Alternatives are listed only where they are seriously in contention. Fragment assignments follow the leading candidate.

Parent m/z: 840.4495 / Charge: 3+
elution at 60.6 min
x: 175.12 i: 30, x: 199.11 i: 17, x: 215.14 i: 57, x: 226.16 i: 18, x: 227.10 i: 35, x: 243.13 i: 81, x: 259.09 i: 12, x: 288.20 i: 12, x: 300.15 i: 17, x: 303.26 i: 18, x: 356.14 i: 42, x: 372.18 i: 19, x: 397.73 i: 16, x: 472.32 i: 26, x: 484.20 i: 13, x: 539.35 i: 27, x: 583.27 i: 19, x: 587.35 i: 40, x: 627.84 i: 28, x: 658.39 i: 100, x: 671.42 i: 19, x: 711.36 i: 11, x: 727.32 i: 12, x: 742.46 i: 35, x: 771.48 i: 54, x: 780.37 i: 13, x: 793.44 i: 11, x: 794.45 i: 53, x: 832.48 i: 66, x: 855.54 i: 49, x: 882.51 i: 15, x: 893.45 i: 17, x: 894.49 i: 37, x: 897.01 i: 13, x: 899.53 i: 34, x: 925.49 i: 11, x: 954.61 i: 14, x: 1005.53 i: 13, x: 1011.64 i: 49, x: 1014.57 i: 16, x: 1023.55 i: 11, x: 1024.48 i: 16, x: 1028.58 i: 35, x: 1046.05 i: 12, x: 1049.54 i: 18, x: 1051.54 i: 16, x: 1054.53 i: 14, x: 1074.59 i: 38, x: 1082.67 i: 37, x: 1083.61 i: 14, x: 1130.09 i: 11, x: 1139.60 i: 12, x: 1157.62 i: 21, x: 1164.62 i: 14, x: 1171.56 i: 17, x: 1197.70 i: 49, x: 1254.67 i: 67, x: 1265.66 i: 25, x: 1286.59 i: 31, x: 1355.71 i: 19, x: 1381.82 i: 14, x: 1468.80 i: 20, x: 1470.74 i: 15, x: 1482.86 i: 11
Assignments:
658.39,y5
243.13,b2
1254.67,y10
215.14,a2
771.48,y6
356.14,internal-EEP
587.35,y4
1074.59,y18++
1028.58,y8
227.10,internal-EP
899.53,y7
175.12,y1
627.84,y10++
539.35,internal-PKVLT
472.32,y3
1265.66,b11
1157.62,y9
1468.80,y12
1355.71,y11
372.18,b3
226.16,internal-PK
300.15,internal-DK(prop)
199.11,internal-TP
1051.54,b9
882.51,y7-NH3
1164.62,b10
484.20,internal-PEEQ
897.01,y15++
1139.60,y9-H2O
727.32,b6
288.20,y2
259.09,internal-EE
1130.09,y19-H2O++
Peptide: LEEPEEPKVLTPEEQLADK(prop)LR
Conf.: 0.90
Calculated mass: 2518.3166 Da; Precursor mass error: +4.0 ppm; Share of listed intensity explained: 57%; Cleavages seen: 15 of 20; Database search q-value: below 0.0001; Source protein: Eukaryotic translation initiation factor 3 subunit J (EIF3J, O75822); Neutral mass: 2518.327 Da; Residues whose order the peaks leave open: L1-E2, P4-E6, P7-V9

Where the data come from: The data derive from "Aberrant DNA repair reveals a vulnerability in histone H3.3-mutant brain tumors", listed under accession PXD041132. The sample was sourced from Homo sapiens. Proteins were cut into peptides with trypsin. Acquisition details: instrument Q Exactive HF, fragmentation HCD.